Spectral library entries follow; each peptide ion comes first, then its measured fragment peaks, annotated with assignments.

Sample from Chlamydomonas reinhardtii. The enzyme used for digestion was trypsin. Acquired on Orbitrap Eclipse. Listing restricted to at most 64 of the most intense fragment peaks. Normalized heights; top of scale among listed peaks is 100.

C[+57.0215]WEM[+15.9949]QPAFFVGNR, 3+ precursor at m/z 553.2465
(153.1910 8%)
(154.5355 8%)
(156.0871 8%)
(167.9415 7%)
(174.8426 10%)
(181.5111 85%)
(181.5161 22%)
(209.5066 10%)
(212.5514 10%)
(213.4995 10%)
(234.3284 9%)
(235.4903 10%)
(242.1497 9%)
(260.4709 9%)
(261.2844 11%)
(269.5009 10%)
(276.7764 9%)
(288.6156 16%)
(291.0645 20%)
(320.6143 26%)
(340.9211 11%)
(346.1837 48%) "y3+"
(350.9299 10%)
(353.4226 10%)
(376.1305 27%)
(405.1559 10%)
(424.6569 26%)
(445.2516 55%) "y4+"
(460.1762 12%)
(476.1590 18%) "b3+"
(537.7100 12%)
(592.3209 75%) "y5+"
(623.1948 20%) "b4+"
(640.2210 11%)
(683.3242 11%)
(717.4311 25%)
(739.3890 100%) "y6+"
(751.2539 63%) "b5+"
(810.4281 14%) "y7+"
(816.4982 17%)
(863.5254 19%)
(907.4783 34%) "y8+"
(919.3456 18%) "b7+"
(921.3231 12%)
(947.2285 10%)
(1043.5725 11%)
(1074.7363 11%)
(1082.6191 11%)
(1521.8226 11%)
(1647.0811 11%)
How sure: firm

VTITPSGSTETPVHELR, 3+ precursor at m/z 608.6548
(163.3704 6%)
(163.4728 5%)
(173.1286 9%) "a2+"
(175.1189 6%) "y1+"
(181.5132 10%)
(181.5182 40%)
(183.1129 11%) "b2-H2O+"
(187.1442 11%) "internal TI-CO"
(193.7330 5%)
(194.4794 5%)
(197.1712 5%)
(201.1235 19%) "b2+"
(201.1835 5%)
(215.1388 16%) "internal TI"
(220.3935 5%)
(227.1107 5%)
(288.2019 9%) "y2+"
(288.4673 5%)
(296.1972 23%) "b3-H2O+"
(296.7498 6%)
(310.0344 7%)
(311.9656 6%)
(367.7382 6%)
(415.2552 14%) "b4+"
(470.5722 11%)
(470.9061 12%)
(480.5034 6%)
(504.2531 6%) "y14+++"
(505.7446 8%)
(542.8134 20%)
(575.6329 7%) "y16+++"
(595.9893 7%)
(602.6513 19%) "parent-H2O+++"
(613.3135 12%) "y11++"
(656.8285 14%) "y12++"
(668.2590 6%)
(689.3996 6%)
(696.3481 10%) "y13-H2O++"
(705.3546 100%) "y13++"
(719.2070 6%)
(738.3622 7%)
(739.3641 10%)
(750.4261 28%) "y6+"
(755.8782 34%) "y14++"
(756.3804 36%) "y14++ iso1"
(758.0046 10%)
(772.7461 6%)
(775.9868 6%)
(812.4207 24%) "y15++"
(828.6346 6%)
(851.4724 7%) "y7+"
(1312.6534 10%) "y12+"
(1993.6895 7%)
How sure: firm

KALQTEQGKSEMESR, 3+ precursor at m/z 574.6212
(155.1180 4%)
(157.1333 4%) "internal AL-CO"
(175.1189 6%) "y1+"
(181.5117 16%)
(183.1128 9%) "b2-NH3+"
(185.1286 3%) "internal AL"
(186.1237 13%) "internal GK"
(197.1648 4%)
(200.1393 8%) "b2+"
(242.1499 7%) "internal LQ"
(245.1243 3%) "y2-NH3+"
(262.1508 51%) "y2+"
(295.2128 5%) "b3-H2O+"
(313.1869 4%) "internal ALQ"
(313.2234 11%) "b3+"
(314.1818 4%) "internal QGK"
(359.1555 7%) "internal QTE"
(391.1932 6%) "y3+"
(424.2552 7%) "b4-NH3+"
(433.7046 4%) "y7++"
(441.2821 3%) "b4+"
(462.2154 10%) "y8++"
(472.2408 3%) "internal LQTE"
(492.7764 4%) "b9++"
(517.2397 8%) "y9-H2O++"
(517.7326 10%) "y9-NH3++"
(522.2337 23%) "y4+"
(526.2452 11%) "y9++"
(536.2933 8%) "b10++"
(542.3301 4%) "b5+"
(559.9478 3%)
(562.9415 5%)
(568.6173 21%) "parent-H2O+++"
(568.9461 100%) "parent-NH3+++"
(600.8146 8%) "b11++"
(632.2850 4%) "y11-H2O++"
(641.2900 30%) "y11++"
(651.2758 17%) "y5+"
(653.3619 4%) "b6-H2O+"
(671.3716 13%) "b6+"
(696.3140 16%) "y12-H2O++"
(696.8082 21%) "y12-NH3++"
(705.3193 23%) "y12++"
(720.2976 5%) "y6-H2O+"
(730.8553 12%) "b13++"
(731.3565 12%) "b13++ iso1"
(738.3079 92%) "y6+"
(752.8566 4%) "y13-H2O++"
(753.3516 5%) "y13-NH3++"
(761.8610 47%) "y13++"
(788.3750 6%) "y14-H2O++"
(797.3369 3%)
(797.3793 85%) "y14++"
(799.4299 10%) "b7+"
(802.8716 5%)
(839.4260 4%) "b8-NH3+"
(856.4511 12%) "b8+"
(866.4023 9%) "y7+"
(923.4236 29%) "y8+"
(984.5462 4%) "b9+"
(1034.4554 4%) "y9-NH3+"
(1051.4819 13%) "y9+"
(1180.5247 6%) "y10+"
(1281.5724 13%) "y11+"
How sure: firm

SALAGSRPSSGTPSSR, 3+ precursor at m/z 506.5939
(157.1336 4%) "internal AL-CO"
(159.0764 9%) "b2+"
(175.1190 2%) "y1+"
(181.5139 1%)
(185.1284 4%) "internal AL"
(223.6215 2%) "y4++"
(227.1390 4%)
(272.1604 15%) "b3+"
(343.1975 4%) "b4+"
(429.2091 1%) "y4-NH3+"
(438.2144 1%) "y9++"
(446.2355 5%) "y4+"
(447.9001 2%)
(453.9036 10%) "y14+++"
(500.5895 2%) "parent-H2O+++"
(516.2650 1%) "y10++"
(559.7809 5%) "y11++"
(579.2863 4%) "y12-H2O++"
(586.3067 1%)
(588.2917 75%) "y12++"
(614.8046 5%) "y13-H2O++"
(619.3308 4%)
(623.8099 100%) "y13++"
(668.8646 1%)
(671.3459 2%) "y14-H2O++"
(680.3517 42%) "y14++"
(689.3204 2%)
(715.8705 2%) "y15++"
(801.3836 1%)
(875.4203 5%) "y9+"
How sure: firm

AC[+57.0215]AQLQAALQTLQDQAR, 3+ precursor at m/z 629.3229
(164.7587 7%)
(175.1188 10%) "y1+"
(181.5177 68%)
(187.1440 17%)
(200.1027 13%) "internal AQ"
(204.0802 23%) "a2+"
(212.1029 20%)
(215.0483 12%)
(232.0747 32%) "b2+"
(242.1494 29%) "internal QL"
(246.1558 7%) "y2+"
(266.1842 8%)
(303.1113 8%) "b3+"
(304.4451 9%)
(306.1908 8%)
(310.4289 8%)
(313.1864 11%) "internal AQL"
(336.6603 9%)
(360.1331 8%) "internal C[+57.0215]AQ"
(372.1786 28%)
(374.2149 22%) "y3+"
(384.2240 12%) "internal LQAA"
(393.3019 8%)
(407.6977 15%)
(423.2507 8%)
(431.1710 19%) "b4+"
(434.3477 9%)
(464.9221 7%)
(471.2444 15%) "y8-H2O++"
(489.2411 30%) "y4+"
(527.7845 8%) "y9-H2O++"
(544.2547 12%) "b5+"
(560.3032 9%)
(569.7880 10%)
(576.3275 12%)
(577.0726 9%)
(578.7924 10%)
(594.3061 10%)
(617.2732 12%)
(617.3001 100%) "y5+"
(623.3181 21%) "parent-H2O+++"
(657.3571 26%)
(671.8589 7%) "y12++"
(672.3140 23%) "b6+"
(730.3840 56%) "y6+"
(736.3109 10%)
(743.3495 40%) "b7+"
(778.8723 19%)
(797.3600 11%) "b8-NH3+"
(814.3876 45%) "b8+"
(818.9413 13%) "y15-H2O++"
(831.4312 90%) "y7+"
(835.4100 9%)
(927.4716 17%) "b9+"
(941.4813 10%) "y8-H2O+"
(942.4636 16%) "y8-NH3+"
(959.4897 42%) "y8+"
(1040.2639 11%)
(1072.5734 30%) "y9+"
(1264.8333 9%)
(1395.9094 7%)
(1471.4396 8%)
(1482.3345 9%)
(1974.9972 9%)
How sure: firm